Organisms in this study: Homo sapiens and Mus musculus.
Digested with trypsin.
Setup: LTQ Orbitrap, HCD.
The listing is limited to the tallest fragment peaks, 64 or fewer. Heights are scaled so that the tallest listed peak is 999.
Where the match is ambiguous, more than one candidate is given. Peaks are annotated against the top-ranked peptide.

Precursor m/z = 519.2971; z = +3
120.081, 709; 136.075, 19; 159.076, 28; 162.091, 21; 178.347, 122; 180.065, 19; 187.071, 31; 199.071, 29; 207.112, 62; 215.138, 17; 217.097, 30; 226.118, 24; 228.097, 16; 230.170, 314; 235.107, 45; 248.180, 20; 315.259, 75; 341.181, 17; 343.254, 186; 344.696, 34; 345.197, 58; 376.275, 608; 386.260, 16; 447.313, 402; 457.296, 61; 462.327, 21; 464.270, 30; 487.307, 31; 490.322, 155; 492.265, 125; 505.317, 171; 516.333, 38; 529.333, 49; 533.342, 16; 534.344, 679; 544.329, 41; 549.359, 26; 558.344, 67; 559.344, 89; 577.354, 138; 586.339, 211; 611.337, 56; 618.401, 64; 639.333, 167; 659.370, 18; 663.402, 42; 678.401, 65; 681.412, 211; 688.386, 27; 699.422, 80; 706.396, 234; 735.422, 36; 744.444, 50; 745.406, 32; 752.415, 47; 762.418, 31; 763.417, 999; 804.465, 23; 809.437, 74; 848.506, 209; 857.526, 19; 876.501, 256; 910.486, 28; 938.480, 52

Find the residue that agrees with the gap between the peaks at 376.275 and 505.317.
The gap is 129.042, which matches glutamate (E), residue mass 129.043.

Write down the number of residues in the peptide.
A total of 9 residues.

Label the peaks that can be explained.
y1 376.275 | y2 505.317 | y3 618.401 | y5 804.465 | b1 345.197 | b2 492.265 | b3 639.333 | b4 752.415 | b5 809.437 | b6 938.480 | y2-18 487.307 | a2 464.270 | a3 611.337 | a6 910.486 | Imm-F 120.081 | cleaved tag 230.170

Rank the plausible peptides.
- (+229.16)-DFFLGELEK(+229.16), 0.99